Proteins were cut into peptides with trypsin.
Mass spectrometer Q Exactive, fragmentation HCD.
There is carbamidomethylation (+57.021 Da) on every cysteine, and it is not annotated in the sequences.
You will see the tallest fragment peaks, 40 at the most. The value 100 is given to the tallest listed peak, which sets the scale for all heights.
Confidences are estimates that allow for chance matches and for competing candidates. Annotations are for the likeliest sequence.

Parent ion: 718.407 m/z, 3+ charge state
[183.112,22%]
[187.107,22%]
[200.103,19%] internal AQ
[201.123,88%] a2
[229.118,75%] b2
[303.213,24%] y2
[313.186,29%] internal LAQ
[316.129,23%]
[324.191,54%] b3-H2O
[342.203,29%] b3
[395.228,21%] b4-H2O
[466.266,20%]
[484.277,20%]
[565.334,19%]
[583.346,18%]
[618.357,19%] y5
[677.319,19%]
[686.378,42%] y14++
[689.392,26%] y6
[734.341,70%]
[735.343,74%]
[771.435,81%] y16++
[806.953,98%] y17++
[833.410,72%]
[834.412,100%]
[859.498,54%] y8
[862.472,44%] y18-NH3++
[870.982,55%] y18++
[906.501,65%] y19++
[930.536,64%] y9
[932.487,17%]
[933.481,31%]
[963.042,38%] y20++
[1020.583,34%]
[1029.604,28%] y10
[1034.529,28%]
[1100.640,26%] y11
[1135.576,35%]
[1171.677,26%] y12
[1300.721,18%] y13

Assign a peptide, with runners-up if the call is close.
- EVLAQAGLAEAAVAGLASIDRK (90%)

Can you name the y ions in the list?
y2, y5, y6, y8, y9, y10, y11, y12, y13, y14, y16, y17, y18, y19 and y20.

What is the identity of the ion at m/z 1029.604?
You are looking at y10 at m/z 1029.604, which corresponds to the last 10 residues (VAGLASIDRK), charge 1+.

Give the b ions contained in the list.
b2 and b3.